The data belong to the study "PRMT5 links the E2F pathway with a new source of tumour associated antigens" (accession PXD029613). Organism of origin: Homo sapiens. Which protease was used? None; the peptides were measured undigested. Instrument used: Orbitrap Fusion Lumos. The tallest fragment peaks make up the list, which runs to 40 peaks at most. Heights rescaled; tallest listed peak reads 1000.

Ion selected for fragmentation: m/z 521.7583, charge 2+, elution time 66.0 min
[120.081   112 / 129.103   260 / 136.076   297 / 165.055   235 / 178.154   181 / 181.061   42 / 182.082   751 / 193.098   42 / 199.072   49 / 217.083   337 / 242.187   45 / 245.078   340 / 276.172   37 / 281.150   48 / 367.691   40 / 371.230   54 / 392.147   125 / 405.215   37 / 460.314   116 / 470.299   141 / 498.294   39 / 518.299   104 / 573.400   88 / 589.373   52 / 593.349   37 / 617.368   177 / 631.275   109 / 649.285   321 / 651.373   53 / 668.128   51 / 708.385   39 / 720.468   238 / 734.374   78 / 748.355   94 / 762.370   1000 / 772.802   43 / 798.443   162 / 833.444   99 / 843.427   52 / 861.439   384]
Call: DEFKELVY (confidence 99%)
Theoretical neutral mass: 1041.5019 Da | Explained intensity: 71% | Cleavages seen: 5 of 7 | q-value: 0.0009 | Source protein: X-ray repair cross-complementing protein 6 (XRCC6, P12956) | Location: 523-530 | Precursor neutral mass: 1041.502 Da
Peak labels:
mz,ion
120.081,imm(F)
136.076,imm(Y)
182.082,y1
217.083,a2
245.078,b2
276.172,internal FK
281.150,y2
371.230,internal KEL
392.147,b3
405.215,internal EFK
470.299,internal KELV
518.299,internal FKEL
631.275,b5-H2O
649.285,b5
651.373,y5
734.374,a6
762.370,b6
798.443,y6
833.444,a7
843.427,b7-H2O
861.439,b7